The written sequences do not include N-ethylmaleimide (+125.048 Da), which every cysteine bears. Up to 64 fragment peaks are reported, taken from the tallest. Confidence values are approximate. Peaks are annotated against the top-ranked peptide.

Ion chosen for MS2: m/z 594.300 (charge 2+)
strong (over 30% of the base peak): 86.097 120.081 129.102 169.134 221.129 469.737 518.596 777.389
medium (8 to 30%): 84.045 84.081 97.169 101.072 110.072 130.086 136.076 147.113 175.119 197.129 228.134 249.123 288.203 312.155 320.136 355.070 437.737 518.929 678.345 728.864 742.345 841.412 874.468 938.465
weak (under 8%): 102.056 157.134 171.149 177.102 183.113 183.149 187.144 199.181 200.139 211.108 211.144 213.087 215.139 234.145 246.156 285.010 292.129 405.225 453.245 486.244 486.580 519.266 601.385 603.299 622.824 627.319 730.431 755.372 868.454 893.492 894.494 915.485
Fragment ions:
147.11: y1
755.37: y6
868.45: y7
320.14: b3
129.10: y1-H2O
130.09: y1-NH3
486.24: b5-H2O
84.05: a1
84.08: immonium K-NH3
86.10: immonium L/I
101.07: immonium Q
110.07: immonium H
120.08: immonium F
Shortlist:
  (pyro)-QAHIAQDFFK, 55%
  TFPVDVM(ox)FSK selected as M+1, 20%
Different peptides fit this precursor.
Measured neutral mass: 1186.585 Da

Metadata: The sample material stems from Drosophila melanogaster. Conditions of this sample: strain: S2R+; material: cells; genotype: control knockdown (lacZ dsRNA). Protein cleavage by trypsin. Measured on Q Exactive Plus (HCD).